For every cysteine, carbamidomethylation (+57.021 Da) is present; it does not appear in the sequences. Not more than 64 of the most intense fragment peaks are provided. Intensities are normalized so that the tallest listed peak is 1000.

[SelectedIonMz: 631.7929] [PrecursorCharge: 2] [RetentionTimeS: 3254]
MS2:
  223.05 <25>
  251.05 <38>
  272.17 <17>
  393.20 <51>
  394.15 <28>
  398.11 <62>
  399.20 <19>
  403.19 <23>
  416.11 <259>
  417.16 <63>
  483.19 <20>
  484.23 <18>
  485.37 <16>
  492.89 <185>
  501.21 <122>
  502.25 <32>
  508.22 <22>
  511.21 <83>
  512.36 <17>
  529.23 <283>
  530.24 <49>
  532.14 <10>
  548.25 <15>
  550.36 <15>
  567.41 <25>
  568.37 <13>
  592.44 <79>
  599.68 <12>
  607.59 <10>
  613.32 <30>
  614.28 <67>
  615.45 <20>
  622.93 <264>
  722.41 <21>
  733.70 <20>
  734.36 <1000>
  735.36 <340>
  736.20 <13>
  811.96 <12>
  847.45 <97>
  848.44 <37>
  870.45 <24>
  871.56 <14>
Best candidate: YDHIPEDAFR 0.99
PTMs: none
Monoisotopic mass: 1261.5728 Da
Precursor mass error: -1.2 ppm
Intensity explained: 85%
Cleavages seen: 5 of 9
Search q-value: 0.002
Source protein: ATP synthase subunit beta (atpD, A0A7V9Z5L1)
Position in protein: 445-454
Taxon: Thermaerobacillus caldiproteolyticus
Measured neutral mass: 1261.571 Da
Identified fragments: [(251.05, "a2"), (393.20, "y3"), (398.11, "b3-H2O"), (399.20, "b3-H2O 13C"), (416.11, "b3"), (417.16, "b3 13C"), (492.89, "y8++"), (501.21, "a4"), (508.22, "y4"), (511.21, "b4-H2O"), (512.36, "b4-H2O 13C"), (529.23, "b4"), (530.24, "b4 13C"), (622.93, "precursor-H2O++"), (734.36, "y6"), (735.36, "y6 13C"), (847.45, "y7"), (848.44, "y7 13C"), (870.45, "b7"), (871.56, "b7 13C")]

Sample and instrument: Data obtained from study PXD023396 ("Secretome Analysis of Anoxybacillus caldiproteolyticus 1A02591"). The sample material stems from Thermaerobacillus caldiproteolyticus. Conditions of this sample: strain: 1A02591; material: culture supernatant (secretome); medium: casein medium (0.3% casein, 0.2% yeast extract, artificial seawater, pH 7.5); time: 12 h growth at 55°C; extract: TCA/acetone precipitated proteins, trypsin digest; genome: JAEILW000000000. The digest was prepared with trypsin. Fragmentation: CID; instrument: LTQ Orbitrap Elite. Low-resolution MS/MS; allow 0.5 m/z on fragment masses.